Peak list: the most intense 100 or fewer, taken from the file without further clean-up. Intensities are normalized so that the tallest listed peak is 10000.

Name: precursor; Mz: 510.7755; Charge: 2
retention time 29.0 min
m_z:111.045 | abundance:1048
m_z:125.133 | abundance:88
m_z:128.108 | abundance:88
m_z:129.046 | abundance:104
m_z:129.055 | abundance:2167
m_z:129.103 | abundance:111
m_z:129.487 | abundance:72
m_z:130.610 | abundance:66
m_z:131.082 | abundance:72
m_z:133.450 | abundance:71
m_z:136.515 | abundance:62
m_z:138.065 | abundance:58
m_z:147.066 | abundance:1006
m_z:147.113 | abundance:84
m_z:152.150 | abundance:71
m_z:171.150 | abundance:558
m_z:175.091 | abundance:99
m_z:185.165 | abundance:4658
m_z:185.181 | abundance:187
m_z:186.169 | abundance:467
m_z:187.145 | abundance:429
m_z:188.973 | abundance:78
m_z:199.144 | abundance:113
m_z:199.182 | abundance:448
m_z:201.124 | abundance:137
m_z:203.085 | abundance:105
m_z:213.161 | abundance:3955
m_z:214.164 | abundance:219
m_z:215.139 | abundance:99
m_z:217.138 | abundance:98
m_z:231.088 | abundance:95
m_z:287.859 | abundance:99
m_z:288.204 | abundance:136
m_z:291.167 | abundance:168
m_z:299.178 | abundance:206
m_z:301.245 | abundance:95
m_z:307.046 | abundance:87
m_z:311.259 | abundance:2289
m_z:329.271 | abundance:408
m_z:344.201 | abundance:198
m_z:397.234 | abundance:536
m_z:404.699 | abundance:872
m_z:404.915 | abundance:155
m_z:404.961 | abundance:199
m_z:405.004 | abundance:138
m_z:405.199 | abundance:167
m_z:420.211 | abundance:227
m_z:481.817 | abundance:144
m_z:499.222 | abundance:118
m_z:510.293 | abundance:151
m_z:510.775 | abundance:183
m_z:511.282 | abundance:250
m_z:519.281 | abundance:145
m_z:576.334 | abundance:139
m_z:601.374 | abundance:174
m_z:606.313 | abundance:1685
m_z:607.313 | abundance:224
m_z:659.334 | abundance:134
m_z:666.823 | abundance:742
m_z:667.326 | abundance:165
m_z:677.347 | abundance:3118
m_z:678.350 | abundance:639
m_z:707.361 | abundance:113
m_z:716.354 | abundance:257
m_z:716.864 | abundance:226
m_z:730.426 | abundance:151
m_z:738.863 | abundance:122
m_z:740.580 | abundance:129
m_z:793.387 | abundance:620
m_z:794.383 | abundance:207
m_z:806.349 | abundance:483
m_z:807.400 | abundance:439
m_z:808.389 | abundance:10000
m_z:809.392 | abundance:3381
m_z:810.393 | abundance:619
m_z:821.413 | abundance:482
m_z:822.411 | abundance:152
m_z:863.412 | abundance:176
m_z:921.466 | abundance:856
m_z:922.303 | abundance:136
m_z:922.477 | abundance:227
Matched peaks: 147.113 [y(1)], 291.167 [y(3)], 420.211 [y(4)], 519.281 [y(5)], 606.313 [y(6)], 677.347 [y(7)], 808.389 [y(8)], 404.699 [y(8)²⁺], 921.466 [y(9)], 213.161 [b(2)], 344.201 [b(3)], 129.103 [y(1)-H2O], 659.334 [y(7)-H2O], 185.165 [a(2)], 510.775 [prec²⁺], 175.091 [int MA-CO], 203.085 [int MA], 186.169 [a(2) M+1], 214.164 [b(2) M+1], 607.313 [y(6) M+1], 678.350 [y(7) M+1], 809.392 [y(8) M+1], 810.393 [y(8) M+2], 922.477 [y(9) M+1]
Suggested sequence: VLMASVQ(deam)GSK
Reliability: 0.99
Other contenders: nothing close
Modified residues: deamidation on Q7; Error: +4.2 ppm; Intensity explained: 65%; Bond coverage: 8 of 9; Protein match: Heparanase (HPSE, Q9Y251); Position in protein: 418-427; Species: Homo sapiens; Order not shown by the fragments: G8-S9

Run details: This one is from Homo sapiens. Digest: trypsin. Fragmentation | HCD.